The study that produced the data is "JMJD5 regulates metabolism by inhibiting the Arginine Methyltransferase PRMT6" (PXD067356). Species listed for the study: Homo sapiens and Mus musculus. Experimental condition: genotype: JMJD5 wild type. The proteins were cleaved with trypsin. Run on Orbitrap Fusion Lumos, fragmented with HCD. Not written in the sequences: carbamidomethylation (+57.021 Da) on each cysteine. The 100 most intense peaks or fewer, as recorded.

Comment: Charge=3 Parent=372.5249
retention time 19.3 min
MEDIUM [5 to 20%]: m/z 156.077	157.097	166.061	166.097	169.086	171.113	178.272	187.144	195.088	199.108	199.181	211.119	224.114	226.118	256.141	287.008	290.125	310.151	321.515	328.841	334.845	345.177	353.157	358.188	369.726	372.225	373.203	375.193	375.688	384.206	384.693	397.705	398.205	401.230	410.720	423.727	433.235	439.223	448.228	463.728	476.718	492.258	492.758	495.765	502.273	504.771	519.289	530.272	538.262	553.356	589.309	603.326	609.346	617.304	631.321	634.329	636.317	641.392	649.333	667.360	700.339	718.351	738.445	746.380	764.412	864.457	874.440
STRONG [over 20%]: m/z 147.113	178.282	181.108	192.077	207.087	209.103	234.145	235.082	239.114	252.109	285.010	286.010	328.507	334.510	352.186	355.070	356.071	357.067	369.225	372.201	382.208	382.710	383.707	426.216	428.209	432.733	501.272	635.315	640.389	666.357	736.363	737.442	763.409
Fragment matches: [(147.113, "y(1)"), (234.145, "y(2)"), (519.289, "y(4)"), (666.357, "y(5)"), (763.409, "y(6)"), (382.208, "y(6)++"), (864.457, "y(7)"), (432.733, "y(7)++"), (334.510, "y(8)+++"), (252.109, "b(2)"), (353.157, "b(3)"), (345.177, "y(3)-H2O"), (649.333, "y(5)-NH3"), (746.380, "y(6)-NH3"), (423.727, "y(7)-H2O++"), (492.258, "y(8)-H2O++"), (476.718, "b(8)-NH3++"), (224.114, "a(2)"), (401.230, "internal PFR"), (502.273, "internal TPFR"), (530.272, "internal PFRE"), (617.304, "internal PFRES"), (334.845, "y(8)+++ isotope"), (382.710, "y(6)++ isotope"), (433.235, "y(7)++ isotope"), (492.758, "y(8)-H2O++ isotope"), (667.360, "y(5) isotope"), (764.412, "y(6) isotope")]
Plausible peptides:
  [+43.0058]-AHTPFRESK - very likely, 90%
PTMs: carbamylation on the N-terminus
Elemental formula: C48H74N16O15
Calculated monoisotopic mass: 1114.5520 Da
Error: +0.8 ppm
Backbone bonds with an ion: 7 of 8
Stretches of unproven order: R6-E7